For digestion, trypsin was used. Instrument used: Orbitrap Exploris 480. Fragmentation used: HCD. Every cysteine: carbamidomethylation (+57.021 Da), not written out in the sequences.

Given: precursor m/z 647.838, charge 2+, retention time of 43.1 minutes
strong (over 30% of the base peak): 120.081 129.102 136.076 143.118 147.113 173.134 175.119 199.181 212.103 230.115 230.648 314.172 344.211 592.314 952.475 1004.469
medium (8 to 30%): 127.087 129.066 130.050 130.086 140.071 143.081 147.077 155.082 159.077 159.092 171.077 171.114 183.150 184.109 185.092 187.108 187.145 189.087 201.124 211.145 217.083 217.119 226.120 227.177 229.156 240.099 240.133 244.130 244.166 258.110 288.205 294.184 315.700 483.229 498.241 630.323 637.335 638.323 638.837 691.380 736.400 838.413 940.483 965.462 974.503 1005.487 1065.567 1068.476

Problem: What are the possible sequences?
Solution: QTISEVNTQFK
How sure: 99%

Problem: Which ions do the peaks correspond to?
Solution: imm(F) (120.081), y1-H2O (129.102), y1-NH3 (130.086), y1 (147.113), b2-H2O (212.103), b2 (230.115), y2 (294.184), y5 (637.335), prec-H2O++ (638.837), y6 (736.400), y8 (952.475), y9 (1065.567)

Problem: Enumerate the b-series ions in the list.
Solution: b2.

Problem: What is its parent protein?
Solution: Golgi to ER traffic-related protein (GET3, A0ABP0BUY9, Sporothrix eucalyptigena), residues 225 to 235.